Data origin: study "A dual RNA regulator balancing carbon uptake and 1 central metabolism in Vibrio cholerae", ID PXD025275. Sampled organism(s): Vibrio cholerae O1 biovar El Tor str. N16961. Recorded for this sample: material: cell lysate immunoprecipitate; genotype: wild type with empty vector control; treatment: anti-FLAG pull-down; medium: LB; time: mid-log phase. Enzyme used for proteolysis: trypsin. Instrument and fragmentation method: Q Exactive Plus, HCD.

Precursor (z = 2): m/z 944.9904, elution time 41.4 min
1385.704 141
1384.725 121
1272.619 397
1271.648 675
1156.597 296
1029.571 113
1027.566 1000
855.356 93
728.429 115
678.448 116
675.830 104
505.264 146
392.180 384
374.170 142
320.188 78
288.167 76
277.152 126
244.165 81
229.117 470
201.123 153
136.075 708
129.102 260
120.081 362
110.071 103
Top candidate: EVYLIDEPMAAAIGAGLR (fairly confident, 90%)
Modifications: none
Matched intensity: 69%
Cleavages seen: 7 of 17
Protein's organism: Vibrio cholerae
Order taken from the database: E1-V2, P8-A10, A11-R18
Ion assignments:
728.429: y8
1027.566: y11
1156.597: y12
1271.648: y13
1384.725: y14
229.117: b2
392.180: b3
505.264: b4
374.170: b3-H2O
201.123: a2
277.152: internal-YL
136.075: Y immonium